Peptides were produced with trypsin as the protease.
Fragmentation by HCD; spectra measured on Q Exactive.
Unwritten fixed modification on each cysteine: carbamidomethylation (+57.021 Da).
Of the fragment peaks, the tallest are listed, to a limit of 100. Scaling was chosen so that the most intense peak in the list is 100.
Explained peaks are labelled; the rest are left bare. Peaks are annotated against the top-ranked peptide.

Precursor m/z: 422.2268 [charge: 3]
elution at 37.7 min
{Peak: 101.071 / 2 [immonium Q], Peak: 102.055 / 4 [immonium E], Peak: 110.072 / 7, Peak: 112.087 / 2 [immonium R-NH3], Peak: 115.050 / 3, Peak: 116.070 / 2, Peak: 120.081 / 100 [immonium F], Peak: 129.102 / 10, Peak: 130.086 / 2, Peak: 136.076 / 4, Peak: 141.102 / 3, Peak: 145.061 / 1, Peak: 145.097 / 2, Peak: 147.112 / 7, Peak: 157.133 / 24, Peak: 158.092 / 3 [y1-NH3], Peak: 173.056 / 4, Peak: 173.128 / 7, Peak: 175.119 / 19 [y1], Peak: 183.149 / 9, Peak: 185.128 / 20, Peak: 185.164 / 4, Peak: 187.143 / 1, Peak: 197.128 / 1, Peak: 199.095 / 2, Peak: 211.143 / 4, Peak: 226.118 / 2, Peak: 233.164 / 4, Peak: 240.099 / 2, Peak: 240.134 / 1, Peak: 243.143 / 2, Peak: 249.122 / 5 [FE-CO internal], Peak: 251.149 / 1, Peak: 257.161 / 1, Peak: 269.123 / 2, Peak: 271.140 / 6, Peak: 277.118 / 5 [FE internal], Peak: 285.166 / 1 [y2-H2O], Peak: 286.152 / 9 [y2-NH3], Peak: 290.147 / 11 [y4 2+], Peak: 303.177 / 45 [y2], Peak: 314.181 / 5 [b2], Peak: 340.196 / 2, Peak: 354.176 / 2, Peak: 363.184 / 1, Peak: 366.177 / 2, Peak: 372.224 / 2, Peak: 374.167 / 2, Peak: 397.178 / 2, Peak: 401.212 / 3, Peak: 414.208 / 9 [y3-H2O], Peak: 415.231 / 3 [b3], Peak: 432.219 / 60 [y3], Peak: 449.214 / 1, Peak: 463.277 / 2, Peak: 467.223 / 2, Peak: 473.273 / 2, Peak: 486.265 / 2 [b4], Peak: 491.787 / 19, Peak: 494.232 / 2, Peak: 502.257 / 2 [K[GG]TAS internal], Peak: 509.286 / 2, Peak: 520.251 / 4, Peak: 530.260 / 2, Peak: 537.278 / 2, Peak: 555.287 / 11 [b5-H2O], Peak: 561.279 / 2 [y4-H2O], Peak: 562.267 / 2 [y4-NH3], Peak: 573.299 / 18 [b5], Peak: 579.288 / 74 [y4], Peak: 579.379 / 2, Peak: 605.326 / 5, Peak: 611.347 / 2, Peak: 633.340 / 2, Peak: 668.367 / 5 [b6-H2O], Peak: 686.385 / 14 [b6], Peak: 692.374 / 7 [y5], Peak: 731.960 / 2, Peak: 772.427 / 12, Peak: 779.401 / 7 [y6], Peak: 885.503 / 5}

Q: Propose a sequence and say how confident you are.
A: AK[GG]TASLFEQR - 0.99

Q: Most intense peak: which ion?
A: mz=120.081; ion=immonium F; description=the immonium ion of phenylalanine

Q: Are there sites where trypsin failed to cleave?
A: Missed sites: 0.

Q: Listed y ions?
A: y1, y2, y3, y4, y5 and y6.

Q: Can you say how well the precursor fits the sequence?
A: The m/z calculates to 422.2263, so the error is +1.1 ppm.